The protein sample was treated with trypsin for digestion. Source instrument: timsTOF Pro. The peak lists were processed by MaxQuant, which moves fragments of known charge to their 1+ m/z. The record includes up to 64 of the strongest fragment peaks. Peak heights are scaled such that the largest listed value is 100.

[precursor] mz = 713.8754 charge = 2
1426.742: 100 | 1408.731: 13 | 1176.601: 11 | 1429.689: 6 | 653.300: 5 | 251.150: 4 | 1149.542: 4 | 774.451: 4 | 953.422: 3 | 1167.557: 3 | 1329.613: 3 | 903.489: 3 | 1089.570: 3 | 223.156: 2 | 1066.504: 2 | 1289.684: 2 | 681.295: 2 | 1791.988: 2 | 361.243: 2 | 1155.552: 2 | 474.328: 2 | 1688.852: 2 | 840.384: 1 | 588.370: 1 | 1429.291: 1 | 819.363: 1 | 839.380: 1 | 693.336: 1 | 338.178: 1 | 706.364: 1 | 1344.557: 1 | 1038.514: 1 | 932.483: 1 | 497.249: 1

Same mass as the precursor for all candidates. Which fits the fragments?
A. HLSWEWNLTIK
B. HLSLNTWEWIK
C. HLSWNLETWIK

A; HLSWEWNLTIK. In terms of matched b and y ions, the counts are 15 for A, 6 for B and 7 for C.

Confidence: high, 99%
Assignments:
223.16 a2
251.15 b2
338.18 b3
361.24 y3
474.33 y4
588.37 y5
653.30 b5
774.45 y6
839.38 b6
903.49 y7
953.42 b7
1038.51 a8
1066.50 b8
1089.57 y8
1149.54 b9-H2O
1167.56 b9
1176.60 y9
1289.68 y10
1426.74 p